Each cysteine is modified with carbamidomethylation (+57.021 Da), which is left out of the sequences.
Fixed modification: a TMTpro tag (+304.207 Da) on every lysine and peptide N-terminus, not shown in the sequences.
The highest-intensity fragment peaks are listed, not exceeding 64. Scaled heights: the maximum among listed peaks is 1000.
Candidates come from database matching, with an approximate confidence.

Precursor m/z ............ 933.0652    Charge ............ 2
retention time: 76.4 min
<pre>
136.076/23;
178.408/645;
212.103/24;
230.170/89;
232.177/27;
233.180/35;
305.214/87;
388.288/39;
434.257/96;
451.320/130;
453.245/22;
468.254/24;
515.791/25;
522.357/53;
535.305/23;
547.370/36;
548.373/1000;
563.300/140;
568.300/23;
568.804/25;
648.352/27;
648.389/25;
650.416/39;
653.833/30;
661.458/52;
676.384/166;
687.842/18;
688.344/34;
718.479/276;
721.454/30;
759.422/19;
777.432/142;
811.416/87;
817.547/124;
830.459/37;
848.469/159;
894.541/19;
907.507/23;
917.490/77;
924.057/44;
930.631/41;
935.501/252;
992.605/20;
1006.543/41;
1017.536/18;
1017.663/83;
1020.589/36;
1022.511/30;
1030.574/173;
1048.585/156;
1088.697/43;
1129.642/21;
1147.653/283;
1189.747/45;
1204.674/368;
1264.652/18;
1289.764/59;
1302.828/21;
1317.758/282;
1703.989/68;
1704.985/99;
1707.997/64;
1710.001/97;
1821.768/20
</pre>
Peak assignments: 451.320: y1 +K, 548.373: y2 +P, 661.458: y3 +L, 718.479: y4 +G, 817.547: y5 +V, 930.631: y6 +L, 1017.663: y7 +S, 1088.697: y8 +A, 1189.747: y9 +T, 1302.828: y10 +L, 434.257: b1 +E, 563.300: b2 +E, 676.384: b3 +L, 777.432: b4 +T, 848.469: b5 +A, 935.501: b6 +S, 1048.585: b7 +L, 1147.653: b8 +V, 1204.674: b9 +G, 1317.758: b10 +L, 759.422: b4-18, 830.459: b5-18, 917.490: b6-18, 1030.574: b7-18, 1129.642: b8-18, 535.305: a2, 648.389: a3, 907.507: a6, 1020.589: a7, 1289.764: a10, 924.057: parent-18(2+), 305.214: cleaved tag
Call: EELTASLVGLPK (prob. 99%)
Mods: only the fixed ones | Precursor error: -0.4 ppm | Bonds covered: 11 of 11 | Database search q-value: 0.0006 | Protein: A-kinase anchor protein 11 (AKAP11, Q9UKA4) | Stretches of unproven order: none

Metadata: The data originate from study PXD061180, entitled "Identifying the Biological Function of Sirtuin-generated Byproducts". The sample is from Homo sapiens. Conditions of this sample: strain: HCT116; material: cell lysate; extract: soluble fraction after 48-58 °C heat gradient; multiplexed treatments: water control, O-acetyl-ADP-ribose, ADP-ribose, nicotinamide, NAD, AMP (1 mM each). Proteolysis was carried out with trypsin. Note that the data were acquired on Orbitrap Fusion Lumos with HCD fragmentation.